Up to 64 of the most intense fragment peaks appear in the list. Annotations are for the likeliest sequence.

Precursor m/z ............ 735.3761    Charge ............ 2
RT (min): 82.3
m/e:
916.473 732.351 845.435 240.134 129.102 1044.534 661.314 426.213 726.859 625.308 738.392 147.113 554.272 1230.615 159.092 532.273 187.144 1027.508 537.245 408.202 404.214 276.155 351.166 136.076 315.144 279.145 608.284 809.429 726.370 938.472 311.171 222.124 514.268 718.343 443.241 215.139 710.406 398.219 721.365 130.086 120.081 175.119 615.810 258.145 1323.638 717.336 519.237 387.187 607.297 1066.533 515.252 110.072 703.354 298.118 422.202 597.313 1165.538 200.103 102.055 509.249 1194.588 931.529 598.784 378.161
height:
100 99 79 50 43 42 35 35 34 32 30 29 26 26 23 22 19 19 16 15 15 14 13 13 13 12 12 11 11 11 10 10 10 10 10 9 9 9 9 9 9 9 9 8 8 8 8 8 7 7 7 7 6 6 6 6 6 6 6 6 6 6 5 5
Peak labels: 102.055 (imm(E)); 129.102 (y1-H2O); 130.086 (y1-NH3); 147.113 (y1); 159.092 (imm(W)); 200.103 (int QA); 222.124 (b2-H2O); 240.134 (b2); 258.145 (y2-H2O); 276.155 (y2); 315.144 (int WQ); 387.187 (y3-NH3); 398.219 (a3); 404.214 (y3); 408.202 (b3-H2O); 426.213 (b3); 443.241 (int KWQ); 532.273 (y4); 537.245 (b4-NH3); 554.272 (b4); 597.313 (a5); 607.297 (b5-H2O); 608.284 (b5-NH3); 615.810 (y10 2+); 625.308 (b5); 661.314 (y5); 721.365 (b6-NH3); 726.370 (p-H2O 2+); 726.859 (p-NH3 2+); 732.351 (y6); 738.392 (b6); 809.429 (b7); 845.435 (y7); 916.473 (y8); 938.472 (b8); 1027.508 (y9-NH3); 1044.534 (y9); 1066.533 (b9); 1194.588 (b10); 1230.615 (y10); 1323.638 (b11)
Candidate: (-17.03)-QKWQALAEQQEK, near certain
Chemical formula: C65H100N18O21 | Mass error: +4.5 ppm | Bonds covered: 10 of 11 | Neutral mass: 1468.738 Da | Residues the ladder does not order: Q1-K2

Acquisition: Taxonomy: Homo sapiens. Recorded for this sample: material: glioblastoma cell line cells. The spectra were recorded with HCD fragmentation.